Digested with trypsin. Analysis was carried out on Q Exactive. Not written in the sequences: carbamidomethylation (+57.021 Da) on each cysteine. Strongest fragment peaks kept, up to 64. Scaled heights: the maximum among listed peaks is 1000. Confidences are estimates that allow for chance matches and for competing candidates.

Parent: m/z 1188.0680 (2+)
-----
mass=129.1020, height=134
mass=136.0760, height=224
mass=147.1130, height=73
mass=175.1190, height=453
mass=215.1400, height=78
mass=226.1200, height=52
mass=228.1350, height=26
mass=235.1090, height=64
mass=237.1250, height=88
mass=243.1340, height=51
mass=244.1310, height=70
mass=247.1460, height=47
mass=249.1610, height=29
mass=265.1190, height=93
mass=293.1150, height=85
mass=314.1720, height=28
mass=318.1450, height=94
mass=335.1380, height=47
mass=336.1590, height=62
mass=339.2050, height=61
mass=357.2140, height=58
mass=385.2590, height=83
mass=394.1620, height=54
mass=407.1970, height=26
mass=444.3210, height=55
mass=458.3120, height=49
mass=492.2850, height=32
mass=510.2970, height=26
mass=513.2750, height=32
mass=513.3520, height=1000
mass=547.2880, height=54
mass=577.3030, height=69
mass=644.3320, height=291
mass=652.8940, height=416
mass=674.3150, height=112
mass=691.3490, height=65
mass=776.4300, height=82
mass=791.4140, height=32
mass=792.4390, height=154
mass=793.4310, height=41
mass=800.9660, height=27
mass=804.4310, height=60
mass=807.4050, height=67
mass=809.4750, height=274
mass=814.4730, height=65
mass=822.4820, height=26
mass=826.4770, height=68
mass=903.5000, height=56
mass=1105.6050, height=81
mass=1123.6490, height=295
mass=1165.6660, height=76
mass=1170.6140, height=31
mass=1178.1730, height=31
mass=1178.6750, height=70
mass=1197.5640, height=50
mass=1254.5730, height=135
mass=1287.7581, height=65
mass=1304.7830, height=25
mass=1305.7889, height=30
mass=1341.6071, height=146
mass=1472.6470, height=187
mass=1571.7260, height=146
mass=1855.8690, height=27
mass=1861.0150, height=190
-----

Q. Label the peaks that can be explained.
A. y1 (175.1190), y5 (547.2880), y6 (644.3320), y7 (807.4050), y11 (1197.5640), y12 (1254.5730), y13 (1341.6071), y14 (1472.6470), y15 (1571.7260), y18 (1855.8690), b2 (244.1310), b3 (357.2140), b5 (577.3030), b6 (691.3490), b7 (804.4310), b8 (903.5000), b2-18 (226.1200), b3-18 (339.2050), b6-17 (674.3150), a7 (776.4300), int. YPG (318.1450), int. YGN (335.1380), immonium Y (136.0760)

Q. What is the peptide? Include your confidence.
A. KDLYGNIVMSGGTTMYPGLSDR (confidence 0.99)

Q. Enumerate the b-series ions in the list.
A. b2, b3, b5, b6, b7 and b8.

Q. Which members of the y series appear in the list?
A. y1, y5, y6, y7, y11, y12, y13, y14, y15 and y18.

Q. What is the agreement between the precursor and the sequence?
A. The calculated value is m/z 1188.0721, and the resulting error is -3.5 ppm.

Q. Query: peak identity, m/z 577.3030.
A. The peak at m/z 577.3030 belongs to b5, i.e. the first 5 residues (KDLYG), charge 1+.